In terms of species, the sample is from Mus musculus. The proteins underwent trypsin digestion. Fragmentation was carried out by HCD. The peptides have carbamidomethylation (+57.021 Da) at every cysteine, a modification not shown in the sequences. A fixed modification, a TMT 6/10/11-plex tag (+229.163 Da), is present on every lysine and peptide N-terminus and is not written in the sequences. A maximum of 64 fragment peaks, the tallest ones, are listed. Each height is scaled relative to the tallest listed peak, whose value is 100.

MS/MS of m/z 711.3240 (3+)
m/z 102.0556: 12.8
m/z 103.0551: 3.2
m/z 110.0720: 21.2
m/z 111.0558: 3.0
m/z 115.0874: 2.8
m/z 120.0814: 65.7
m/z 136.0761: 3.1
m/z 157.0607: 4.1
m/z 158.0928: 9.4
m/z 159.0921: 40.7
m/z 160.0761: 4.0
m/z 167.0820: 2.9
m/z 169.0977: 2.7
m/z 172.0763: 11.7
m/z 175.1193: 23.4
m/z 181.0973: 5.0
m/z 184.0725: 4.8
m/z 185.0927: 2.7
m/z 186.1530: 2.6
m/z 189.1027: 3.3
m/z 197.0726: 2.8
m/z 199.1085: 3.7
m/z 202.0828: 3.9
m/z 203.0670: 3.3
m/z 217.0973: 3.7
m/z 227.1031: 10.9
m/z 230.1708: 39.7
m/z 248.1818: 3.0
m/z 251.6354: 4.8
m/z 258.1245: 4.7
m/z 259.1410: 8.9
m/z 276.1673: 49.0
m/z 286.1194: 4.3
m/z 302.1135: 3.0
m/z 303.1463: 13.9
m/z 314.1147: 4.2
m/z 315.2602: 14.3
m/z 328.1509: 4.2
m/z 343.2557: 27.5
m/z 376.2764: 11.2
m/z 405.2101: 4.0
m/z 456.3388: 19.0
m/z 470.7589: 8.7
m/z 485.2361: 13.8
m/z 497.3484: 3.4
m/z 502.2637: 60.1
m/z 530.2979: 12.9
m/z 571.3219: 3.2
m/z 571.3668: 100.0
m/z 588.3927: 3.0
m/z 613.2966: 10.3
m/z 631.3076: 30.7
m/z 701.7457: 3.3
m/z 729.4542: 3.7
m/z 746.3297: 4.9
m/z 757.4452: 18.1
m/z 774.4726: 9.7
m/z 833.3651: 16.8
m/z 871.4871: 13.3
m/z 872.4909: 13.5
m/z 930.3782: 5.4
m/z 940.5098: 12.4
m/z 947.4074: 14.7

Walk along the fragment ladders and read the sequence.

Precursor: m/z 711.3240; charge: 3+; neutral mass: 2130.950 Da.

y ions read from the C-terminal end; the starting point is water plus a proton (19.018):
y1 175.1193: +156.1015 = R
y2 276.1673: +101.0480 = T
y3 405.2101: +129.0428 = E
y4 502.2637: +97.0536 = P
y5 631.3076: +129.0439 = E
y6 746.3297: +115.0221 = D
y7 833.3651: +87.0354 = S
y8 947.4074: +114.0423 = N
From the last y ion to the whole peptide (MH+): 1184.55 = an open gap

b-ion ladder, read starting at the N-terminus, from a single proton (1.007):
b1 343.2557: +342.2484 = L/I with the terminal +229.16
b2 456.3388: +113.0831 = L/I
b3 571.3668: +115.0280 = D
b4 757.4452: +186.0784 = W
b5 871.4871: +114.0419 = N

From b 871.4871, y 947.4074 and the neutral mass: 314.07 = an open gap

Partial sequence: LLDWN[314.07 Da]NSDEPETR. Read L as L or I.

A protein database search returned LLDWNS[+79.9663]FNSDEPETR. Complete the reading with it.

S[+79.9663]F weighs 314.067, for the gap of 314.07.
Peptide mass: 2130.946 Da (calculated).

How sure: 99%
Ions assigned: 102.0556 E immonium; 120.0814 F immonium; 158.0928 y1-NH3; 159.0921 W immonium; 175.1193 y1; 184.0725 internal-NS-H2O; 199.1085 internal-EP-CO; 202.0828 internal-NS; 203.0670 internal-SD; 227.1031 internal-EP; 230.1708 whole tag; 251.6354 y4(2+); 259.1410 y2-NH3; 276.1673 y2; 302.1135 internal-DW; 315.2602 a1; 328.1509 internal-PET; 343.2557 b1; 405.2101 y3; 456.3388 b2; 485.2361 y4-NH3; 502.2637 y4; 571.3668 b3; 613.2966 y5-H2O; 631.3076 y5; 729.4542 a4; 746.3297 y6; 757.4452 b4; 833.3651 y7; 871.4871 b5; 872.4909 b5 M+1; 930.3782 y8-NH3; 940.5098 b6-H3PO4; 947.4074 y8